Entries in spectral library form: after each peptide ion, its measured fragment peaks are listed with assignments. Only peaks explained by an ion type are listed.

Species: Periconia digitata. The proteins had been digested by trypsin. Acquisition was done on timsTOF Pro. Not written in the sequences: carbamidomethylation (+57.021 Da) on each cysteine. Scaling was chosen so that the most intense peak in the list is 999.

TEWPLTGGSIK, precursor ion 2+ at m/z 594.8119
772.45 999 (y8)
958.53 397 (y9)
675.40 81 (y7)
562.32 72 (y6)
417.17 39 (b3)
461.27 28 (y5)
754.44 26 (y8-H2O)
514.23 13 (b4)
231.09 11 (b2)
940.52 11 (y9-H2O)
Confidence: 0.99

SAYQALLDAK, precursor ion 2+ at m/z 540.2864
758.44 999 (y7)
630.38 904 (y6)
921.50 765 (y8)
741.41 432 (y7-NH3)
559.34 315 (y5)
446.26 168 (y4)
461.25 123 (y8²⁺)
740.42 78 (y7-H2O)
634.30 72 (b6)
452.73 61 (y8-NH3²⁺)
371.21 55 (y7-NH3²⁺)
504.20 49 (b5-NH3)
904.47 29 (y8-NH3)
Confidence: 0.99

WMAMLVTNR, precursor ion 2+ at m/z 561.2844
804.43 999 (y7)
602.36 311 (y5)
935.47 239 (y8)
733.40 215 (y6)
489.27 170 (y4)
289.16 59 (y2)
Confidence: 0.99